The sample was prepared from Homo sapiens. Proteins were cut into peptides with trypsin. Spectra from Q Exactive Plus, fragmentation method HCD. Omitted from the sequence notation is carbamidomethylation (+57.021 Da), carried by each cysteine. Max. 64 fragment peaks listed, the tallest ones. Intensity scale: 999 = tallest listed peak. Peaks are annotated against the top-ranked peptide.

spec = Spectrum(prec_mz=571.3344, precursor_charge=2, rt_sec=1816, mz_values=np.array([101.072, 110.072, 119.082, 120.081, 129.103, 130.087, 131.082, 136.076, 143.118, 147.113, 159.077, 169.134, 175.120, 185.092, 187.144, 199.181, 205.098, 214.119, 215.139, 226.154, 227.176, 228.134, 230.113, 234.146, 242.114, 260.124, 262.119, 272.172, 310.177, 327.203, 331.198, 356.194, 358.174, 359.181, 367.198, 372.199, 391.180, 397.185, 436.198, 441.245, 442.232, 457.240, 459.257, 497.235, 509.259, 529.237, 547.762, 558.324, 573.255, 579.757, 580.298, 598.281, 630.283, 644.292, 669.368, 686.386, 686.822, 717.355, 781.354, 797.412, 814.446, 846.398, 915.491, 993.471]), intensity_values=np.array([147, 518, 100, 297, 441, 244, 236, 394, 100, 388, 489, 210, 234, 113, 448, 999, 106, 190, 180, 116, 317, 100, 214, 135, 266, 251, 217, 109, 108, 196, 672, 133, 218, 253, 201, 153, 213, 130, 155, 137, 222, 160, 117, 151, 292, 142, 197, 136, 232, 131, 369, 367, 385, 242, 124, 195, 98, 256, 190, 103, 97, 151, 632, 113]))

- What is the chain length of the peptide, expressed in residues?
  It has 10 residues.

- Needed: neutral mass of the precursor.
  It is 1140.654 Da, since (m/z − 1.00728) × 2 gives that value.

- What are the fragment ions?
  {"147.113": "y1+", "234.146": "y2+", "331.198": "y3+", "459.257": "y4+", "558.324": "y5+", "686.386": "y6+", "814.446": "y7+", "915.491": "y8+", "227.176": "b2+", "129.103": "y1-H2O+", "130.087": "y1-NH3+", "441.245": "y4-H2O+", "442.232": "y4-NH3+", "797.412": "y7-NH3+", "199.181": "a2+", "356.194": "internal QQV", "358.174": "internal TQQ", "457.240": "internal TQQV", "101.072": "Imm-Q"}

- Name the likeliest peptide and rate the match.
  IITQQVQPSK (firm)